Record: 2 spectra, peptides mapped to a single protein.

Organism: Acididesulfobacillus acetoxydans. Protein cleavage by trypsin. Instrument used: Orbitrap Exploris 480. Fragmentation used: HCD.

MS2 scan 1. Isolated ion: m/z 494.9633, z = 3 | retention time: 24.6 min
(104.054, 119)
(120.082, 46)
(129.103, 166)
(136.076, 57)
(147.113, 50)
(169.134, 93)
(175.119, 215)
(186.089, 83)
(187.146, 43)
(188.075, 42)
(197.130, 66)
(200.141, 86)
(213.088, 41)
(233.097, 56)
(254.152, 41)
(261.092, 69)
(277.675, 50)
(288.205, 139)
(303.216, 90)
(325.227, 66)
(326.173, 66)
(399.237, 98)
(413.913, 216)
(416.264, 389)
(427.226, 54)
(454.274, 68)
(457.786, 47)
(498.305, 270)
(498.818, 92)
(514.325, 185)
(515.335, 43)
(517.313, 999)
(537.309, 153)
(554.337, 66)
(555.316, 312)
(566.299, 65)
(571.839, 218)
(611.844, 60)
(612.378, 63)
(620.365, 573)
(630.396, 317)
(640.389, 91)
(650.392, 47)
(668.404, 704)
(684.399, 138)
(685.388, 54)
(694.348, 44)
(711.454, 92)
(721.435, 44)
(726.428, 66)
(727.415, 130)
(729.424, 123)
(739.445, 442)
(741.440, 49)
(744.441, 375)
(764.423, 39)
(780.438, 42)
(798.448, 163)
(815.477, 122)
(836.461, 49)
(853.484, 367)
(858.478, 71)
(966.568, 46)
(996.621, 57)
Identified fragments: 517.313: y_4, 668.404: b_6, 620.365: y_11-H2O²⁺, 739.445: b_7, 416.264: y_3, 744.441: y_6, 853.484: b_8, 630.396: y_5, 555.316: b_5, 175.119: y_1, 798.448: y_7-NH3, 537.309: b_5-H2O, 288.205: y_2, 727.415: y_6-NH3, 815.477: y_7, 399.237: y_3-NH3, 169.134: int. PV-CO, 186.089: int. AN, 454.274: b_4, 726.428: y_6-H2O, 325.227: b_3, 326.173: int. PVE, 197.130: int. PV, 836.461: b_8-NH3, 650.392: b_6-H2O, 966.568: b_9, 721.435: b_7-H2O
Likeliest peptide: KPVETLANLTQLR (0.99)

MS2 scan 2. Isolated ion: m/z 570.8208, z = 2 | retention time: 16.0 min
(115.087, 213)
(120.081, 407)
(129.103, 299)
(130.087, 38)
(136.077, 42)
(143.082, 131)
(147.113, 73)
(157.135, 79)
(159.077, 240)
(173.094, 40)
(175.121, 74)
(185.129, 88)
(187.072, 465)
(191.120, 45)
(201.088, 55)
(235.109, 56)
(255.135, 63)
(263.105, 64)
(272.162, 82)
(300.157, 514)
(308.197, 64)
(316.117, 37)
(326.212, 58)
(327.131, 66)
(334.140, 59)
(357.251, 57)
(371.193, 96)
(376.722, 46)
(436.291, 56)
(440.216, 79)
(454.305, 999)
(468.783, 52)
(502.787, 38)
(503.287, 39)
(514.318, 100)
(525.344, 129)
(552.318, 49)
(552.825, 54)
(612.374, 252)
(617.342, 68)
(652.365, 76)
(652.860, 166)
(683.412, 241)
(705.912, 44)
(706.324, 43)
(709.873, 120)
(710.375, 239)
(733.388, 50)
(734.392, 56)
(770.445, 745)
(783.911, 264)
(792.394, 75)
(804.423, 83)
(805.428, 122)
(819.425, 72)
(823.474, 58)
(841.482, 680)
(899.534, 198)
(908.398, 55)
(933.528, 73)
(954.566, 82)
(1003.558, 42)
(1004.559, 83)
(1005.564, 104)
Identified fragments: 454.305: y_4, 770.445: y_8, 841.482: y_9, 300.157: b_3, 187.072: b_2, 129.103: y_1-H2O, 612.374: y_6, 683.412: y_7, 159.077: a_2, 525.344: y_5, 371.193: b_4, 185.129: int. AL, 954.566: y_10, 272.162: a_3, 157.135: int. AL-CO, 440.216: b_5-H2O, 147.113: y_1, 308.197: int. PPI, 823.474: y_9-H2O, 357.251: y_3, 436.291: y_4-H2O, 468.783: y_10-H2O²⁺, 376.722: y_8-H2O²⁺, 130.087: y_1-NH3
Likeliest peptide: DALASASAPPIK (0.99)

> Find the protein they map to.
CO dehydrogenase/acetyl-CoA synthase delta subunit, TIM barrel (DEACI_1303, A0A8S0VXF1).

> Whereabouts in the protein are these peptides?
DALASASAPPIK (51-62), KPVETLANLTQLR (234-246).

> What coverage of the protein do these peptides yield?
They account for 25 of the protein's 443 residues (6%).